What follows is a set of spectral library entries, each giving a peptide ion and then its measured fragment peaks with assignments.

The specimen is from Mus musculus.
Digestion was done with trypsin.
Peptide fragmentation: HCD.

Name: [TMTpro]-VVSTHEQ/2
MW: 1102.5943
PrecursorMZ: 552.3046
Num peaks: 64
147.076 8 y1
168.113 4
203.102 3
211.119 3 TH-CO internal
223.071 5
230.170 5
239.114 7 TH internal
240.097 7
241.082 15
249.098 5 HE-H2O internal
258.108 35 y2-H2O
267.109 14 HE internal
276.119 7 y2
305.214 5 cleaved tag
337.214 2
368.156 4 THE internal
376.287 6 a1
378.738 3
382.741 3
391.746 4
392.735 7
395.167 2 y3-H2O
400.751 37
404.283 24 b1
405.743 24 b5-H2O++
413.177 23 y3
414.748 57 b5++
451.321 4
455.189 3 STHE internal
465.273 17
470.264 3 b6-H2O++
479.270 89 b6++
488.275 13
503.351 19 b2
514.225 5 y4
529.302 2
530.291 2
534.296 3
543.299 23 p-H2O++
543.791 10 p-NH3++
572.372 8 b3-H2O
590.383 24 b3
601.257 7 y5
607.409 2
645.425 2
647.403 11
655.408 3
663.436 9 a4
673.420 51 b4-H2O
691.431 100 b4
700.325 8 y6
784.463 2
800.495 11 a5
802.411 2
810.479 5 b5-H2O
828.489 20 b5
888.486 3
930.462 2
941.469 5
944.464 5
945.472 7
947.481 10
948.480 17
957.532 5 b6
Assignment confidence: 99%

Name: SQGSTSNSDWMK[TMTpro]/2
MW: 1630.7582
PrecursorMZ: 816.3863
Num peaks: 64
143.081 3
145.061 3 GS internal
153.066 4
159.092 6 W immonium
164.034 4
171.076 10 ST-H2O internal
181.061 14
186.087 3 QG internal
189.087 3 ST internal
198.087 4 b2-H2O
199.071 6 b2-NH3
202.082 9 SN internal
210.087 4
216.098 38 b2
228.098 9
230.170 6
238.082 4
240.098 5
255.109 5 b3-H2O
256.093 7 b3-NH3
258.109 4
268.093 3
273.119 22 b3
285.119 3
297.119 6
305.214 6 cleaved tag
315.130 9
325.114 5
339.130 4
342.141 6 b4-H2O
343.125 3 b4-NH3
360.151 5 b4
376.252 10
388.288 5
390.141 4
408.151 7
412.146 3
425.178 6
426.162 5
443.189 5 b5-H2O
451.320 100 y1
495.183 4
512.210 5
582.361 97 y2
587.347 3
627.236 3
688.395 8
768.440 88 y3
784.395 4
811.285 3
864.333 3 b9
883.468 50 y4
952.489 6 y5-H2O
970.499 57 y5
1066.533 3 y6-H2O
1067.516 7 y6-NH3
1084.542 40 y6
1153.563 5 y7-H2O
1154.548 6 y7-NH3
1171.574 43 y7
1272.624 21 y8
1359.656 7 y9
1398.668 3 y10-H2O
1416.679 22 y10
Assignment confidence: 99%

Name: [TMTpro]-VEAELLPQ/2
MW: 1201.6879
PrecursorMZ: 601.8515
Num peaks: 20
136.076 4
147.076 22 y1
226.118 1 y2-H2O
227.102 7 y2-NH3
244.129 100 y2
305.214 2 cleaved tag
357.213 2 y3
376.287 2 a1
404.283 7 b1
451.320 3
533.325 6 b2
566.347 2
604.362 7 b3
681.373 2
705.409 3 a4
733.404 44 b4
818.494 5 a5
846.488 61 b5
931.578 5 a6
959.572 37 b6
Assignment confidence: 99%

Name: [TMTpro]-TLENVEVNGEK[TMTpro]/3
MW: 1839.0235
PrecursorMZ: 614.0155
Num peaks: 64
136.076 5
183.113 7
201.123 6 VE-CO internal
214.118 6 NV internal
226.082 4 EN-H2O internal
229.118 7 VE internal
230.170 4
244.093 5 EN internal
284.088 4
305.214 9 cleaved tag
324.699 7
343.161 5 ENV internal
360.206 6
369.211 4
381.719 8
388.288 8
406.262 18 b1
408.742 4
431.254 14
451.320 72 y1
519.346 23 b2
553.331 5
562.352 6 y2-H2O
564.331 4
580.363 14 y2
630.841 6
633.352 8
636.371 5
637.384 40 y3
643.282 4
648.388 32 b3
651.362 17
654.378 9
714.320 9
716.391 6
733.405 4
734.398 18 y4-NH3
746.436 4
751.427 48 y4
755.427 9
761.431 6
762.432 100 b4
776.483 4
777.485 8
785.395 4
800.414 6
806.445 4
807.440 5
813.388 21
821.469 8
833.459 8
850.495 17 y5
861.501 25 b5
883.485 4
884.457 5
890.485 9
908.501 6
912.457 10
962.507 5 y6-NH3
979.535 5 y6
990.542 53 b6
1012.524 4
1089.610 8 b7
1095.561 11
Assignment confidence: 99%